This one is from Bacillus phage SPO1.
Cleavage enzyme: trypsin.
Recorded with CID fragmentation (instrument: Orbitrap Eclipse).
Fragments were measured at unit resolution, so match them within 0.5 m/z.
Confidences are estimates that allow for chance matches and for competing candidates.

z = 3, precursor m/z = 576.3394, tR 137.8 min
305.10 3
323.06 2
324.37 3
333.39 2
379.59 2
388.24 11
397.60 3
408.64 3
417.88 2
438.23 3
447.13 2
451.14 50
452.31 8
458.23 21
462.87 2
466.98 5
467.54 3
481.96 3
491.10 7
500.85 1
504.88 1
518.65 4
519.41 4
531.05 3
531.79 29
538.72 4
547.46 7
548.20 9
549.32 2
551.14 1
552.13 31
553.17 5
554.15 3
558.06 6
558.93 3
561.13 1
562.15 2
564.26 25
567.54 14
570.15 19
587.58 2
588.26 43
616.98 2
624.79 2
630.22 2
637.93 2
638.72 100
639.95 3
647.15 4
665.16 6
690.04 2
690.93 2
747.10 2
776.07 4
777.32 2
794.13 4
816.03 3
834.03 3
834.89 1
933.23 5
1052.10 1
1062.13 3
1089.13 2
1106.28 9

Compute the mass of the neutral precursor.
First m/z − 1.00728, then × 3: 1725.996 Da.

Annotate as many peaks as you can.
451.14 (y1 +K(+304.21)) | 552.13 (y2 +T) | 665.16 (y3 +L) | 794.13 (y4 +E) | 747.10 (b4) | 933.23 (b6 +SV) | 531.79 (b7++ +E) | 588.26 (b8++ +L) | 638.72 (b9++ +T) | 647.15 (y3-H2O) | 777.32 (y4-NH3) | 458.23 (b6-H2O++) | 570.15 (p-H2O+++) | 452.31 (y1 13C) | 553.17 (y2 13C)

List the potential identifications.
(+304.21)-DVDLSVELTK(+304.21) (confidence 99%)

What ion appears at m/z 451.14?
m/z 451.14 is y1: the last residue (K), charge 1+.